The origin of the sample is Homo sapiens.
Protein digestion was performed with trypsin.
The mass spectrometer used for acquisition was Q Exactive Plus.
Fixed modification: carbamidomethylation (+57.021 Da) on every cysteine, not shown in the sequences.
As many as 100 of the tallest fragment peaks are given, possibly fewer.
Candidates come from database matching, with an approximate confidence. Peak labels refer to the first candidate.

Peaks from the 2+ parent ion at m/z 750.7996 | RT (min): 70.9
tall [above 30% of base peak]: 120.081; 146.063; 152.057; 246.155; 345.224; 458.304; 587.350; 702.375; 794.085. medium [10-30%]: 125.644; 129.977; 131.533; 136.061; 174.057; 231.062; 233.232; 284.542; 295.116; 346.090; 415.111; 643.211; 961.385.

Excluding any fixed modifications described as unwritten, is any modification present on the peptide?
Yes. Mods: acetylation on the N-terminus and phosphorylation on S5.

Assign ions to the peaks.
[(702.375, "y(6)"), (246.155, "y(2)"), (458.304, "y(4)"), (587.350, "y(5)"), (345.224, "y(3)"), (146.063, "a(1)"), (231.062, "DD internal"), (174.057, "b(1)"), (346.090, "DDD internal")]

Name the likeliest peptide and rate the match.
1. (+42.01)-MDDDS(+79.97)LDELVAR: 0.99

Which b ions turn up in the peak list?
b1.

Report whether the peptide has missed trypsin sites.
Zero.